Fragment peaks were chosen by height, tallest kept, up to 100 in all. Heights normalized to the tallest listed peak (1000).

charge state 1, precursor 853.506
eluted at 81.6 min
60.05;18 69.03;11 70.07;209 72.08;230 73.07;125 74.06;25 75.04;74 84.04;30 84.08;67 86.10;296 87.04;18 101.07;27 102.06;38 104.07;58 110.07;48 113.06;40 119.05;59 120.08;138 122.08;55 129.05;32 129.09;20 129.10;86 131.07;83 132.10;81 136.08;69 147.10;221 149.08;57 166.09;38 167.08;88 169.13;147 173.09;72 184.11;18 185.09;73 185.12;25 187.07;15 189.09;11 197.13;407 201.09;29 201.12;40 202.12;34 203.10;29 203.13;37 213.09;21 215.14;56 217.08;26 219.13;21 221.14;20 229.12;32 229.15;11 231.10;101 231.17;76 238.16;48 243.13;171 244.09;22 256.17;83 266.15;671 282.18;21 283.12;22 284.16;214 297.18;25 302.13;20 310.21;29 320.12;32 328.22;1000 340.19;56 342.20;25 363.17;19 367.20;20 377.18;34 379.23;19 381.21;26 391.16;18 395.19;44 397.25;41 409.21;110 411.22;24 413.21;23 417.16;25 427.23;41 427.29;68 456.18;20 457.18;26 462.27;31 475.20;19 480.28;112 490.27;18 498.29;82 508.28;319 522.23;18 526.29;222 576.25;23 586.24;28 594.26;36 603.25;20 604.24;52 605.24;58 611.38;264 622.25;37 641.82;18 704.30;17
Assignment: LEPSVPVL (0.99)
Calculated monoisotopic mass: 852.4957 Da
Backbone bonds with an ion: 6 of 7
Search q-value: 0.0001
From protein: Protein SON (SON, P18583)
Taxon: Homo sapiens
Interpreted peaks:
* 328.22 = y(3)
* 266.15 = int. PSV-H2O
* 508.28 = b(5)-H2O
* 86.10 = immonium L/I
* 611.38 = y(6)
* 72.08 = immonium V
* 526.29 = b(5)
* 284.16 = int. PSV
* 70.07 = immonium P
* 243.13 = b(2)
* 480.28 = int. PSVPV
* 409.21 = b(4)-H2O
* 498.29 = a(5)
* 132.10 = y(1)
* 231.17 = y(2)
* 427.29 = y(4)
* 215.14 = a(2)
* 340.19 = b(3)
* 102.06 = immonium E
* 84.04 = immonium E-H2O
* 310.21 = y(3)-H2O
* 381.21 = int. PSVP
* 413.21 = int. EPSV
* 60.05 = immonium S

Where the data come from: The sample was obtained from Homo sapiens. Sample conditions: strain: HMy2.C1R transfected with HLA-B*40:02; material: B lymphoblastoid cells; extract: HLA class I-bound peptides (W6/32 immunoaffinity, acid elution). Digestion protocol: none (no protease). How were the spectra acquired? On Q Exactive, using HCD.